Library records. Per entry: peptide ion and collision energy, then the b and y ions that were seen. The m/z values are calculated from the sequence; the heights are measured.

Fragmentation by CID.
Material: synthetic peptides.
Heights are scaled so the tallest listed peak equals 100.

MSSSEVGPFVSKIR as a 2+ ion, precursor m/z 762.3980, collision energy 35
> 219.080 / 1 [b(2)]
> 288.203 / 3 [y(2)]
> 306.112 / 1 [b(3)]
> 393.144 / 1 [b(4)]
> 416.298 / 3 [y(3)]
> 452.274 / 4 [y(8)^2+]
> 501.808 / 9 [y(9)^2+]
> 503.330 / 18 [y(4)]
> 522.186 / 5 [b(5)]
> 566.330 / 3 [y(10)^2+]
> 602.398 / 8 [y(5)]
> 609.846 / 5 [y(11)^2+]
> 621.255 / 5 [b(6)]
> 653.362 / 27 [y(12)^2+]
> 675.342 / 1 [b(13)^2+]
> 678.276 / 1 [b(7)]
> 696.878 / 14 [y(13)^2+]
> 749.467 / 2 [y(6)]
> 775.329 / 1 [b(8)]
> 846.520 / 39 [y(7)]
> 903.541 / 100 [y(8)]
> 922.398 / 2 [b(9)]
> 1002.609 / 43 [y(9)]
> 1021.466 / 4 [b(10)]
> 1108.498 / 1 [b(11)]
> 1131.652 / 7 [y(10)]
> 1218.684 / 4 [y(11)]
> 1236.593 / 2 [b(12)]
> 1305.716 / 2 [y(12)]
> 1349.677 / 5 [b(13)]
> 1392.748 / 1 [y(13)]

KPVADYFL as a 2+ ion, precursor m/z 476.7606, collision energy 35
> 226.155 / 2 [b(2)]
> 279.170 / 13 [y(2)]
> 325.223 / 4 [b(3)]
> 337.679 / 1 [b(6)^2+]
> 396.261 / 4 [b(4)]
> 411.213 / 18 [b(7)^2+]
> 442.234 / 4 [y(3)]
> 511.287 / 6 [b(5)]
> 557.261 / 2 [y(4)]
> 628.298 / 3 [y(5)]
> 674.351 / 32 [b(6)]
> 727.366 / 3 [y(6)]
> 821.419 / 100 [b(7)]
> 824.419 / 1 [y(7)]

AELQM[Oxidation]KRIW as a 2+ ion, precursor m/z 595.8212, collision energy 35
> 201.087 / 8 [b(2)]
> 205.097 / 5 [y(1)]
> 314.171 / 5 [b(3)]
> 318.181 / 10 [y(2)]
> 359.184 / 1 [b(6)^2+]
> 375.210 / 1 [y(5)^2+]
> 437.234 / 24 [b(7)^2+]
> 439.239 / 4 [y(6)^2+]
> 442.230 / 3 [b(4)]
> 474.282 / 24 [y(3)]
> 493.776 / 39 [b(8)^2+]
> 495.781 / 100 [y(7)^2+]
> 560.303 / 13 [y(8)^2+]
> 589.265 / 1 [b(5)]
> 602.377 / 12 [y(4)]
> 717.360 / 3 [b(6)]
> 749.413 / 16 [y(5)]
> 873.461 / 8 [b(7)]
> 877.471 / 9 [y(6)]
> 986.545 / 3 [b(8)]
> 990.555 / 5 [y(7)]
> 1119.598 / 1 [y(8)]

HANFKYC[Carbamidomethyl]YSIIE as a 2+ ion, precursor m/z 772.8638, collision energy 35
> 261.145 / 9 [y(2)]
> 323.146 / 3 [b(3)]
> 374.229 / 1 [y(3)]
> 381.190 / 1 [b(6)^2+]
> 461.205 / 2 [b(7)^2+]
> 461.261 / 2 [y(4)]
> 470.215 / 13 [b(4)]
> 538.260 / 1 [y(8)^2+]
> 542.737 / 7 [b(8)^2+]
> 586.253 / 11 [b(9)^2+]
> 598.310 / 12 [b(5)]
> 611.794 / 1 [y(9)^2+]
> 624.324 / 4 [y(5)]
> 642.795 / 86 [b(10)^2+]
> 668.816 / 3 [y(10)^2+]
> 699.337 / 100 [b(11)^2+]
> 761.373 / 8 [b(6)]
> 921.404 / 6 [b(7)]
> 947.418 / 1 [y(7)]
> 1075.513 / 5 [y(8)]
> 1084.467 / 13 [b(8)]
> 1171.499 / 7 [b(9)]
> 1222.581 / 6 [y(9)]
> 1284.583 / 14 [b(10)]
> 1336.624 / 9 [y(10)]
> 1397.667 / 1 [b(11)]
> 1407.661 / 1 [y(11)]

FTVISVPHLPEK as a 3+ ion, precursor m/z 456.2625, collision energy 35
> 138.581 / 1 [y(2)^2+]
> 147.113 / 2 [y(1)]
> 187.108 / 3 [y(3)^2+]
> 243.650 / 1 [y(4)^2+]
> 249.123 / 74 [b(2)]
> 276.155 / 1 [y(2)]
> 312.179 / 2 [y(5)^2+]
> 348.192 / 7 [b(3)]
> 360.706 / 64 [y(6)^2+]
> 410.240 / 17 [y(7)^2+]
> 453.756 / 1 [y(8)^2+]
> 461.276 / 2 [b(4)]
> 486.292 / 6 [y(4)]
> 497.790 / 1 [b(9)^2+]
> 510.298 / 100 [y(9)^2+]
> 546.316 / 1 [b(10)^2+]
> 548.308 / 2 [b(5)]
> 610.356 / 62 [y(11)^2+]
> 610.837 / 62 [b(11)^2+]
> 623.351 / 3 [y(5)]
> 647.376 / 2 [b(6)]
> 720.404 / 52 [y(6)]
> 744.429 / 1 [b(7)]
> 819.472 / 4 [y(7)]
> 881.488 / 1 [b(8)]
> 906.504 / 21 [y(8)]
> 994.572 / 1 [b(9)]
> 1019.588 / 1 [y(9)]

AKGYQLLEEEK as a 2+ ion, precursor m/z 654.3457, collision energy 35
> 200.139 / 7 [b(2)]
> 257.161 / 2 [b(3)]
> 276.155 / 14 [y(2)]
> 324.166 / 1 [y(5)^2+]
> 331.187 / 2 [b(6)^2+]
> 405.198 / 6 [y(3)]
> 420.224 / 4 [b(4)]
> 452.250 / 1 [b(8)^2+]
> 526.269 / 1 [y(8)^2+]
> 534.241 / 13 [y(4)]
> 548.283 / 3 [b(5)]
> 581.293 / 1 [b(10)^2+]
> 618.827 / 16 [y(10)^2+]
> 647.325 / 13 [y(5)]
> 661.367 / 3 [b(6)]
> 760.409 / 18 [y(6)]
> 774.451 / 11 [b(7)]
> 888.467 / 21 [y(7)]
> 903.493 / 14 [b(8)]
> 1032.536 / 28 [b(9)]
> 1051.531 / 9 [y(8)]
> 1108.552 / 100 [y(9)]
> 1161.579 / 17 [b(10)]

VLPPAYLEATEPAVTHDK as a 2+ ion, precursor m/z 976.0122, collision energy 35
> 310.213 / 1 [b(3)]
> 399.199 / 1 [y(3)]
> 407.265 / 1 [b(4)]
> 478.302 / 1 [b(5)]
> 500.246 / 1 [y(4)]
> 599.291 / 1 [y(11)^2+]
> 599.315 / 1 [y(5)]
> 641.366 / 1 [b(6)]
> 655.833 / 1 [y(12)^2+]
> 670.352 / 1 [y(6)]
> 737.365 / 1 [y(13)^2+]
> 754.450 / 2 [b(7)]
> 767.405 / 5 [y(7)]
> 772.883 / 1 [y(14)^2+]
> 821.410 / 1 [y(15)^2+]
> 845.446 / 1 [b(16)^2+]
> 869.936 / 100 [y(16)^2+]
> 883.492 / 2 [b(8)]
> 896.447 / 1 [y(8)]
> 902.959 / 1 [b(17)^2+]
> 926.478 / 2 [y(17)^2+]
> 954.529 / 3 [b(9)]
> 997.495 / 2 [y(9)]
> 1055.577 / 1 [b(10)]
> 1068.532 / 2 [y(10)]
> 1184.620 / 2 [b(11)]
> 1197.575 / 3 [y(11)]
> 1310.659 / 2 [y(12)]
> 1352.710 / 1 [b(13)]
> 1451.778 / 1 [b(14)]
> 1473.722 / 1 [y(13)]
> 1544.759 / 1 [y(14)]
> 1552.826 / 1 [b(15)]
> 1641.812 / 2 [y(15)]
> 1689.885 / 1 [b(16)]
> 1738.865 / 1 [y(16)]
> 1804.912 / 1 [b(17)]